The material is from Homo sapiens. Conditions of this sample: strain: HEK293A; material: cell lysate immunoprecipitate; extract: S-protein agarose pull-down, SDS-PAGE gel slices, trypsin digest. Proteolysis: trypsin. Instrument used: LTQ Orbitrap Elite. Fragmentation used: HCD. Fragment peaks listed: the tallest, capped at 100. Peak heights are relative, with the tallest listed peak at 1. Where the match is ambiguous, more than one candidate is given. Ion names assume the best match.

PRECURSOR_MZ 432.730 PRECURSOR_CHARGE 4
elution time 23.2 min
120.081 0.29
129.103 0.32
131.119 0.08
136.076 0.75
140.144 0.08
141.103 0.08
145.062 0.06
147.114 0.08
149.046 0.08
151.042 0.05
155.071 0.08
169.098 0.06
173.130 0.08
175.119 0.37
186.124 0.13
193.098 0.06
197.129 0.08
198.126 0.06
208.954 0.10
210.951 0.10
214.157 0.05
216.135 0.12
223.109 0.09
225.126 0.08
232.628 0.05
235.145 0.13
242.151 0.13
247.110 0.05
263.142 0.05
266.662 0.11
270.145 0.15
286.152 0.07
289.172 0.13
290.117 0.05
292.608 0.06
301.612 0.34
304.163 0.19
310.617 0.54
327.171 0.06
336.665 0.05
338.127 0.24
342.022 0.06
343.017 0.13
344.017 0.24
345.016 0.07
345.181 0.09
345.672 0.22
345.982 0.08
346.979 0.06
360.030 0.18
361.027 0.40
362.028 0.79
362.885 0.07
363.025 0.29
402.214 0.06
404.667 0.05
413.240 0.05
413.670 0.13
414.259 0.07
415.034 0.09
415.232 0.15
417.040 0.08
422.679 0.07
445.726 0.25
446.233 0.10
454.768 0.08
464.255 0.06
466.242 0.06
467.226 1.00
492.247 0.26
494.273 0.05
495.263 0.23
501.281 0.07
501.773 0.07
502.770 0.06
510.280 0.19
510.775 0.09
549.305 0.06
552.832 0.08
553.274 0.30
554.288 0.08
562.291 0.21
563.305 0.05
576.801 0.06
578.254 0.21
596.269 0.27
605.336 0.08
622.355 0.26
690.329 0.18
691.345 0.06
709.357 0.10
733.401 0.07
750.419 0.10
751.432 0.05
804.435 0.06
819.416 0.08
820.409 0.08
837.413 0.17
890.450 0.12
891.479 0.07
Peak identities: 175.12 -> y1 +R, 304.16 -> y2 +E, 467.23 -> y3 +Y, 596.27 -> y4 +E, 709.36 -> y5 +I, 837.41 -> y6 +Q, 562.29 -> y8++ +TK[Carbamidomethyl], 216.14 -> b2 +SK, 345.18 -> b3 +E, 492.25 -> b4 +F, 605.34 -> b5 +L, 510.28 -> b8++ +TK[Carbamidomethyl]Q, 286.15 -> y2-H2O, 578.25 -> y4-H2O, 691.35 -> y5-H2O, 198.13 -> b2-H2O, 327.17 -> b3-H2O, 501.28 -> b8-H2O++, 501.77 -> b8-NH3++, 464.26 -> a4, 415.23 -> internal TK[Carbamidomethyl]Q, 120.08 -> immonium F, 136.08 -> immonium Y
Proposed peptides:
  SKEFLTK[Carbamidomethyl]QIEYER | 75%